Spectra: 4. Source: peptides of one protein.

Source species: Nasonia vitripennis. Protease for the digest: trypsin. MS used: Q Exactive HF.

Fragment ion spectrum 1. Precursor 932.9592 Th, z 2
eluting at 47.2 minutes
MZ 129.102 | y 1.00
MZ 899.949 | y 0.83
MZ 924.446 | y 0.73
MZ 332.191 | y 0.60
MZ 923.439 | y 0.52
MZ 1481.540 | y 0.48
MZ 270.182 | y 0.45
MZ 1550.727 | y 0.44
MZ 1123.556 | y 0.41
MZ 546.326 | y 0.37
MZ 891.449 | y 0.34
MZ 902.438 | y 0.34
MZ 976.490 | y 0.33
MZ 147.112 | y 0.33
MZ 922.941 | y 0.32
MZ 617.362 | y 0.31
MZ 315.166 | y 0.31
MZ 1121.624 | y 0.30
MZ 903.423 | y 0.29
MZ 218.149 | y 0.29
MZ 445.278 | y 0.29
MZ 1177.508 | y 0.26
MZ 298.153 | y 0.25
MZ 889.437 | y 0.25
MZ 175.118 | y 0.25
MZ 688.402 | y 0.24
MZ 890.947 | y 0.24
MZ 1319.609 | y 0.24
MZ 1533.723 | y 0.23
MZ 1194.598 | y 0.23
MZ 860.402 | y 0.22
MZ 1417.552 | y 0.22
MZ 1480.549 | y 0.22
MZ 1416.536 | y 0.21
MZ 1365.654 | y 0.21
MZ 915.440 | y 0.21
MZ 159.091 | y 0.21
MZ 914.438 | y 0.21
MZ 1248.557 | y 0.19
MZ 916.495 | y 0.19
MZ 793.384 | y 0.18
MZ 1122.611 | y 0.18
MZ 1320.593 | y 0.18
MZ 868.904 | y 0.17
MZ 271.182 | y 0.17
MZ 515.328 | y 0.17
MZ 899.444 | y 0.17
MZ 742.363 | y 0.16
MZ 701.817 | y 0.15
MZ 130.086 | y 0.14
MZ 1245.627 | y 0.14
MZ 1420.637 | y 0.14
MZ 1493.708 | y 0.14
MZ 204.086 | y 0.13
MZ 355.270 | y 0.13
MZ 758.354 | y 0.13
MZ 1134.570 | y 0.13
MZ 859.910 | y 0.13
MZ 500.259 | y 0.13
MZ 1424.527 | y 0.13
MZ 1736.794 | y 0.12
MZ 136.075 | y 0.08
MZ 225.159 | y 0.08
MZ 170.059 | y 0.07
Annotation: 129.102 [y1-18], 130.086 [y1-17], 147.112 [y1], 159.091 [imm(W)], 218.149 [y2], 298.153 [b2-17], 315.166 [y3-17], 332.191 [y3], 445.278 [y4], 500.259 [b5], 546.326 [y5], 617.362 [y6], 688.402 [y7], 701.817 [b14-18^2], 742.363 [b8], 758.354 [b15-18^2], 859.910 [b17^2], 860.402 [y17-17^2], 868.904 [y17^2], 889.437 [b9], 924.446 [precursor-17^2], 976.490 [y9], 1123.556 [y10], 1177.508 [b11], 1194.598 [y11], 1248.557 [b12], 1319.609 [b13], 1365.654 [y13], 1420.637 [b14], 1493.708 [y15], 1533.723 [b15], 1550.727 [y16], 1736.794 [y17]
Peptide call: KWGGAGNAFC[Carbamidomethyl]QAATLNAK
Match probability: 99%

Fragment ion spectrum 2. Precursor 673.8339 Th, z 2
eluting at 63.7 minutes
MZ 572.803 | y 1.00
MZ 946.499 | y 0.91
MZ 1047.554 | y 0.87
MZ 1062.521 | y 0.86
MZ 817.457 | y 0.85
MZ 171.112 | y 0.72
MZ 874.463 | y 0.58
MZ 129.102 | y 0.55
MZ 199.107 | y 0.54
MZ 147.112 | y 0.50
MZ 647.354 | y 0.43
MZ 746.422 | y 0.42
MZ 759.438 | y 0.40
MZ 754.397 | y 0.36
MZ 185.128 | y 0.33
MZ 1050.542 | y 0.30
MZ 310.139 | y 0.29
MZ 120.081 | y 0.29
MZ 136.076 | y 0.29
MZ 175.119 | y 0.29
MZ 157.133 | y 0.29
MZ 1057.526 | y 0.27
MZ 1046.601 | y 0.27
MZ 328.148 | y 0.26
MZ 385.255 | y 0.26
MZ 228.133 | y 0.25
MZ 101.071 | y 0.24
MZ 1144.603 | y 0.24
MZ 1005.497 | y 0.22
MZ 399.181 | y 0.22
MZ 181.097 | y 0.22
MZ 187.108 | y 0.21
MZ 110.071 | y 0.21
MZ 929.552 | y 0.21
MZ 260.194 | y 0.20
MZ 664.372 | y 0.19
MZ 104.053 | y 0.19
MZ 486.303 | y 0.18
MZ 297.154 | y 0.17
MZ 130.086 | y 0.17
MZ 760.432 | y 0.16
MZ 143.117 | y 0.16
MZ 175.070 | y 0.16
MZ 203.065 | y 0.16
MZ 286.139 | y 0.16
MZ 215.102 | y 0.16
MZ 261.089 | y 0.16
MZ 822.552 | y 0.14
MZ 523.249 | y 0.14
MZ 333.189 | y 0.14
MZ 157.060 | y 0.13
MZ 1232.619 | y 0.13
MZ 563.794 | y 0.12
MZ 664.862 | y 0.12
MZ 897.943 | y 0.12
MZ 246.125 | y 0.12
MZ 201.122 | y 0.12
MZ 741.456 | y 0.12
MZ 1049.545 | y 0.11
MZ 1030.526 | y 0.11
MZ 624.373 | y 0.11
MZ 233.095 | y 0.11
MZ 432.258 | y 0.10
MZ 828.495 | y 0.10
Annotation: 129.102 [y1-18], 130.086 [y1-17], 147.112 [y1], 175.070 [a2], 203.065 [b2], 260.194 [y2], 310.139 [internal PTE-18], 328.148 [internal PTE], 563.794 [y10-18^2], 572.803 [y10^2], 647.354 [y5], 746.422 [y6], 817.457 [y7], 946.499 [y8], 1030.526 [y9-17], 1047.554 [y9], 1144.603 [y10]
Peptide call: SDPTEAVNC[Carbamidomethyl]LLK
Match probability: 99%
Further peaks fit a co-eluting peptide: IGIGMDSSVTPLR (2+, m/z 673.36): 171.112 [b2], 175.119 [y1], 385.255 [y3], 486.303 [y4], 759.438 [y7], 874.463 [y8], 1005.497 [y9], 1062.521 [y10], 1232.619 [y12]

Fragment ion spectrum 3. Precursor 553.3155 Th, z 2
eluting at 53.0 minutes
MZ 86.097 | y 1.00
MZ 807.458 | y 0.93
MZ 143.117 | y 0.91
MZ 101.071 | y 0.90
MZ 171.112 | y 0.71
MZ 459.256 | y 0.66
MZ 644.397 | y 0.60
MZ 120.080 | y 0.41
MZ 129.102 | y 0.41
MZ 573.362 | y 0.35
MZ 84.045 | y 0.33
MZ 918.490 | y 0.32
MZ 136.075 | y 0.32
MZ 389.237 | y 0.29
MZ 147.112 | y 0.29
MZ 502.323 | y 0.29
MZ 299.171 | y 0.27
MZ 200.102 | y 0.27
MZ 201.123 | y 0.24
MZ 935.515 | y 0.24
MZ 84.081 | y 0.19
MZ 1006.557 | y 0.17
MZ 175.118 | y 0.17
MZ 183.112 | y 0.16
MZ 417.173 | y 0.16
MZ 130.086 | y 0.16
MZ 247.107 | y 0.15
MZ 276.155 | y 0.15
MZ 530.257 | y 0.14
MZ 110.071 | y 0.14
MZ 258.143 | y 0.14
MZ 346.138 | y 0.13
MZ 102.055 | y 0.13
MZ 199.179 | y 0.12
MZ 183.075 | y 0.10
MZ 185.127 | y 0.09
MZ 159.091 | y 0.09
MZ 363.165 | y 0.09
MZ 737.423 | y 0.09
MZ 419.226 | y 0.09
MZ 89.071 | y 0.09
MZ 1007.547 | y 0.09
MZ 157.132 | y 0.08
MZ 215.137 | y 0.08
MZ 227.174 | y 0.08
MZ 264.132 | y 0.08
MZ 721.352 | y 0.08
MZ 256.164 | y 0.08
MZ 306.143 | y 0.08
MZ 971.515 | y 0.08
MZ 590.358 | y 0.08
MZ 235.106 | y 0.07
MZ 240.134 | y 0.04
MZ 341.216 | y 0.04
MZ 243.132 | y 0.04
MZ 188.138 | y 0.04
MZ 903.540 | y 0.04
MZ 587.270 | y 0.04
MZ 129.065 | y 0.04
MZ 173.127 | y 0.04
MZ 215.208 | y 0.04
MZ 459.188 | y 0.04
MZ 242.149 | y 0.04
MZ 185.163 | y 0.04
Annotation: 84.045 [imm(E-18)], 84.081 [imm(K-17)], 86.097 [imm(L/I)], 101.071 [imm(Q)], 102.055 [imm(E)], 129.102 [y1-18], 130.086 [y1-17], 136.075 [imm(Y)], 143.117 [a2], 147.112 [y1], 157.132 [internal AL-28], 171.112 [b2], 185.127 [internal AL], 199.179 [internal LL-28], 200.102 [internal AQ], 215.137 [internal LE-28], 227.174 [internal LL], 235.106 [internal YA], 243.132 [internal LE], 256.164 [internal AAL], 258.143 [y2-18], 276.155 [y2], 299.171 [b3], 306.143 [internal YAA], 363.165 [internal AQY], 389.237 [y3], 419.226 [internal YAAL], 459.256 [y8-18^2], 502.323 [y4], 573.362 [y5], 644.397 [y6], 807.458 [y7], 918.490 [y8-17], 935.515 [y8], 1006.557 [y9]
Peptide call: VAQYAALLEK
Match probability: 99%

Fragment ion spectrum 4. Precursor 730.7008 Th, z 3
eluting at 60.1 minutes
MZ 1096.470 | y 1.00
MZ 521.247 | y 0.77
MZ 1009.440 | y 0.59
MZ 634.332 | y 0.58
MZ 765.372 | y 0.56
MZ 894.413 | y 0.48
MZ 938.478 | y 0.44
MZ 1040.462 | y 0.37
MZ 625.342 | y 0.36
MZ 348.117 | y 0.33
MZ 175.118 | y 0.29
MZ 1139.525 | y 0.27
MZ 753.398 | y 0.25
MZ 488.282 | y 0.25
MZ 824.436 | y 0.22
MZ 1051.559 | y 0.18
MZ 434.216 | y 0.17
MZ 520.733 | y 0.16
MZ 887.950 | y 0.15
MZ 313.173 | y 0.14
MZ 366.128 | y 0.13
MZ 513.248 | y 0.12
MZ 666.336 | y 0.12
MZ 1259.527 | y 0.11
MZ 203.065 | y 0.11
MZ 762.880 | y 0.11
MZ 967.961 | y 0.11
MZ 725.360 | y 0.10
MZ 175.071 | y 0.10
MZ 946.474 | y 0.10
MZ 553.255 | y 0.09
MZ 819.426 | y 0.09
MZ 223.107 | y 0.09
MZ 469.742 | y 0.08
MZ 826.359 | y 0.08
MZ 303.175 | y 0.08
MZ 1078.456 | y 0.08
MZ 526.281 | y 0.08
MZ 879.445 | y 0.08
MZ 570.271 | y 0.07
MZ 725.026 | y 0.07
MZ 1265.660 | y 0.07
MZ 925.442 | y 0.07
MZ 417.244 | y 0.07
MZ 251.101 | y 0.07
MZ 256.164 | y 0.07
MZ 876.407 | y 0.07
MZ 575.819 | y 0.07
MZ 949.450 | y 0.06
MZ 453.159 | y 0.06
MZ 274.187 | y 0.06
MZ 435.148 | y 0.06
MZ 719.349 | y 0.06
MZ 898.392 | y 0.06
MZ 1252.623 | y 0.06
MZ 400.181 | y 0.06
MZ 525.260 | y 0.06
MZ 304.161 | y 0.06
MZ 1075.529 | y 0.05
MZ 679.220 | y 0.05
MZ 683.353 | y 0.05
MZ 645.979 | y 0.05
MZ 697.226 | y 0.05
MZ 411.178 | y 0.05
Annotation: 175.118 [y1], 256.164 [b3], 304.161 [y2], 313.173 [y5^2], 411.178 [internal LC[Carbamidomethyl]H], 417.244 [y3], 469.742 [y8^2], 488.282 [y4], 520.733 [b9^2], 525.260 [a5], 526.281 [y9^2], 553.255 [b5], 570.271 [b10^2], 575.819 [y10^2], 625.342 [y5], 666.336 [b6], 719.349 [b13^2], 725.026 [precursor-17^3], 725.360 [precursor-17^3+i], 753.398 [y6], 762.880 [y13^2], 819.426 [y14^2], 824.436 [y7], 826.359 [b7], 879.445 [y15-17^2], 887.950 [y15^2], 925.442 [b8], 938.478 [y8], 967.961 [y16^2], 1040.462 [b9], 1051.559 [y9], 1139.525 [b10], 1252.623 [b11], 1265.660 [y11]
Peptide call: AALC[Carbamidomethyl]HLC[Carbamidomethyl]VDVLNAQHAIER
Match probability: 99%

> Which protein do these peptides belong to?
Soluble NSF attachment protein (A0A7M7QDW3).

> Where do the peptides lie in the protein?
KWGGAGNAFCQAATLNAK (54-71), SDPTEAVNCLLK (92-103), VAQYAALLEK (165-174), AALCHLCVDVLNAQHAIER (206-224).

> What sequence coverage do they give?
Out of 291 residues, 59; that is 20%.